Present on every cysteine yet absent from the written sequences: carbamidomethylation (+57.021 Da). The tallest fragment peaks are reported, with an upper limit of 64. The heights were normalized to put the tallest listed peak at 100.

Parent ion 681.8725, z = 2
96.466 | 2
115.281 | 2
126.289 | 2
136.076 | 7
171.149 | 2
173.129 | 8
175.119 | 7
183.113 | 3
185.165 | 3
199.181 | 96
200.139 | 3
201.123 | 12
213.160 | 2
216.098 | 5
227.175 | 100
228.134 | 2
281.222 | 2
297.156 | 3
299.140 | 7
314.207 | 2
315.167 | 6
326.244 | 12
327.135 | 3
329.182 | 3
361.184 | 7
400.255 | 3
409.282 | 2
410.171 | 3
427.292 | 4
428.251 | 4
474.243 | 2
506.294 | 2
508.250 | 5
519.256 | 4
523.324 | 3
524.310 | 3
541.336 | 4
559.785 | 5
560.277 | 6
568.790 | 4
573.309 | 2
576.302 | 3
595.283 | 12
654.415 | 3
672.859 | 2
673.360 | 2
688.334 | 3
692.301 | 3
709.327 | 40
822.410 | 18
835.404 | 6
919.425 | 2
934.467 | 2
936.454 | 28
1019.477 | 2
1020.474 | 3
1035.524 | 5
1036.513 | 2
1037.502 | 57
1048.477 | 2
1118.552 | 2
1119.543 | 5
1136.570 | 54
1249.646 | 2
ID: LIVTNINSFGER
Reliability: 99%
PTMs: none
Formula: C60H99N17O19
Theoretical neutral mass: 1361.7303 Da
Precursor error: +0.1 ppm
Bonds covered: 10 of 11
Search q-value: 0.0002
Protein match: Cysteine synthase (WBGene00098733, A0A2A6B6X3)
Observed mass: 1361.730 Da
Fragment annotation:
175.119  y1
361.184  y3
508.250  y4
595.283  y5
709.327  y6
822.410  y7
936.454  y8
1037.502  y9
519.256  y9^2+
1136.570  y10
568.790  y10^2+
1249.646  y11
227.175  b2
326.244  b3
427.292  b4
541.336  b5
654.415  b6
692.301  y6-NH3
919.425  y8-NH3
1020.474  y9-NH3
1118.552  y10-H2O
1119.543  y10-NH3
559.785  y10-H2O^2+
560.277  y10-NH3^2+
409.282  b4-H2O
523.324  b5-H2O
524.310  b5-NH3
199.181  a2
673.360  parent-NH3^2+
173.129  internal-VT-CO
183.113  internal-VT-H2O
185.165  internal-IV-CO
200.139  internal-NI-CO
201.123  internal-VT
213.160  internal-IV
216.098  internal-TN
228.134  internal-NI
297.156  internal-VTN-H2O
314.207  internal-IVT
315.167  internal-VTN
329.182  internal-TNI
428.251  internal-IVTN

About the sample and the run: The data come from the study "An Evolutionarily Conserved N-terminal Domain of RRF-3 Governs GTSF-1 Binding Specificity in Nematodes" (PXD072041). Organisms in this study: Caenorhabditis briggsae and Pristionchus pacificus. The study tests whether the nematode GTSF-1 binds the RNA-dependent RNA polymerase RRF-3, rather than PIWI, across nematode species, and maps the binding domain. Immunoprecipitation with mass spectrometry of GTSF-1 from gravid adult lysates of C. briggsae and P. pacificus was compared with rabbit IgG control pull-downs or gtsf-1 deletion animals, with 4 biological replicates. Experimental condition: material: whole animals (gravid adults); genotype: wild type; treatment: IgG control (rabbit IgG); time: adult; extract: immunoprecipitation. The peptides result from digestion with trypsin. For these measurements the instrument was Q Exactive Plus and fragmentation was done by HCD.